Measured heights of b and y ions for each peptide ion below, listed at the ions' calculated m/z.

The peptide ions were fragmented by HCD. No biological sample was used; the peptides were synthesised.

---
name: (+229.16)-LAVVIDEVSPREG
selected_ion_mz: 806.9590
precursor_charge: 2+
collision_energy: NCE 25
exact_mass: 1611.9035
mz: [773.379,840.539,343.254,513.360,414.291,644.336,612.428,1270.664,458.236,1100.558,969.582,1001.490,769.443,1155.682,725.512,545.268,704.922,1199.627,1068.650]
intensity: [999,819,509,460,380,350,340,250,240,230,210,190,180,180,160,150,140,140,120]
ion: ["y7","b6","b1","b3","b2","y6","b4","y12","y4","y10","b7","y9","b12 2+","b9","b5","y5","b11 2+","y11","b8"]

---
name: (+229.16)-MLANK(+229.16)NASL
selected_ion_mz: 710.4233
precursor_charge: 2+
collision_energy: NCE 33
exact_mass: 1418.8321
mz: [644.876,601.360,361.211,565.841,474.295,946.552,1059.636,508.820,545.332,875.515,659.375,761.472,219.134,132.102]
intensity: [999,959,709,689,500,470,360,330,290,240,160,150,30,20]
ion: ["b8 2+","b7 2+","b1","b6 2+","b2","y7","y8","b5 2+","b3","y6","b4","y5","y2","y1"]

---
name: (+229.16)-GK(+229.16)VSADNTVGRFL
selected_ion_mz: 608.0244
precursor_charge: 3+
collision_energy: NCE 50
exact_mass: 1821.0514
mz: [508.811,565.832,806.452,279.170,287.192,415.779,322.728,492.293,591.361,372.263,132.102,451.297,461.243,616.356,435.271,692.409,1079.548,1016.614]
intensity: [999,470,220,210,200,190,150,150,100,90,80,70,70,70,60,40,40,30]
ion: ["b6 2+","b7 2+","y7","y2","b1","b4 2+","b2 2+","y4","y5","b3 2+","y1","b5 2+","y8 2+","b8 2+","y3","y6","y10","b6"]

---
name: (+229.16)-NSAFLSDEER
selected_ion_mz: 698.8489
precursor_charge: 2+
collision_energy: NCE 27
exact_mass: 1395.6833
mz: [304.162,433.204,964.494,175.119,1093.536,649.351,762.435,1222.579,344.213,502.282,1053.485,431.245,849.467,966.453,895.416,635.263,748.347,548.231]
intensity: [999,949,729,619,490,350,330,270,250,230,180,160,130,120,110,100,90,40]
ion: ["y2","y3","b7","y1","b8","b4","b5","b9","b1","b3","y9","b2","b6","y8","y7","y5","y6","y4"]

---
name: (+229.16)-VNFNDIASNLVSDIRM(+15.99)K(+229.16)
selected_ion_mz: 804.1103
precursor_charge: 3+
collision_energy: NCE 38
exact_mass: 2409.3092
mz: [819.420,329.239,443.282,932.504,376.276,396.752,1003.541,1204.616,590.350,704.393,1618.827,1090.573,1317.700,1416.768,994.555,944.510,523.311,1731.911,454.265,792.496,796.456,1093.624]
intensity: [999,310,260,230,220,160,150,140,130,120,120,90,60,60,50,40,30,30,20,20,20,20]
ion: ["b5","b1","b2","b6","y1","y4 2+","b7","b9","b3","b4","b13","b8","b10","b11","y6","b15 2+","y2","b14","y5 2+","y4","y12 2+","y7"]

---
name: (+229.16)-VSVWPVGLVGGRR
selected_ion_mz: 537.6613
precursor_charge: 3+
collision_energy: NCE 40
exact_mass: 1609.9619
mz: [515.339,701.418,175.119,416.271,714.437,455.783,910.558,445.263,544.331,657.415,329.239,813.505,272.669,357.722,954.561,548.822,641.873,1096.637,331.220,718.932,897.540,329.211,598.357,798.471,1067.645,223.135,407.256]
intensity: [999,789,500,450,280,180,160,150,110,110,100,90,80,80,80,50,50,40,30,30,30,20,20,20,20,10,10]
ion: ["b3","b4","y1","b2","y7","y9 2+","y9","y4","y5","y6","b1","y8","y5 2+","y7 2+","b7","y10 2+","y12 2+","y10","y2","b12 2+","b6","y6 2+","y11 2+","b5","b8","y4 2+","y8 2+"]

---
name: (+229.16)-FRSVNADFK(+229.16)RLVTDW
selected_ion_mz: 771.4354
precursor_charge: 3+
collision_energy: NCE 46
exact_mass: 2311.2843
mz: [510.277,1019.547,377.239,205.097,320.124,533.340,267.173,833.483,1166.616,620.372,719.440,762.440,904.520,647.379,740.411,417.245,583.811,968.534,310.690,452.764,360.224]
intensity: [999,929,579,539,290,280,220,210,180,170,160,160,160,150,140,130,100,100,80,60,40]
ion: ["b7 2+","b7","b1","y1","y2","b2","b2 2+","b5","b8","b3","b4","b9 2+","b6","y8 2+","y10 2+","b5 2+","b8 2+","y14 2+","b3 2+","b6 2+","b4 2+"]

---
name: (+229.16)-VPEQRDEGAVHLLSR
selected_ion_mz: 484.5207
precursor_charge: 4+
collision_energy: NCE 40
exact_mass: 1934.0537
mz: [488.319,606.315,375.235,329.239,175.119,655.849,570.796,625.378,313.193,555.334,262.151,542.285,477.764,1211.622,683.393,803.918,420.250,426.291,483.255,724.378,852.505,981.548,1310.690,426.756,536.281,548.791,1140.585]
intensity: [999,839,639,589,400,340,330,290,250,200,170,130,100,100,60,60,30,20,20,20,20,20,20,10,10,10,10]
ion: ["y4","b9 2+","y3","b1","y1","b10 2+","b8 2+","y5","y5 2+","b3","y2","b7 2+","b6 2+","b9","b4","y14 2+","b5 2+","b2","b11 3+","b11 2+","y8","y9","b10","y8 2+","y14 3+","y10 2+","b8"]

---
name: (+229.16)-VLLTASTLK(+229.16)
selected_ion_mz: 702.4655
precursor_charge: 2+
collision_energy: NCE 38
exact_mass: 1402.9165
mz: [329.239,442.323,376.276,555.407,849.524,677.440,1075.692,656.454,748.477,962.608,489.360,590.407,727.492,814.524,915.571,1028.655]
intensity: [999,879,569,509,450,340,320,300,300,270,240,190,170,130,70,30]
ion: ["b1","b2","y1","b3","y6","y4","y8","b4","y5","y7","y2","y3","b5","b6","b7","b8"]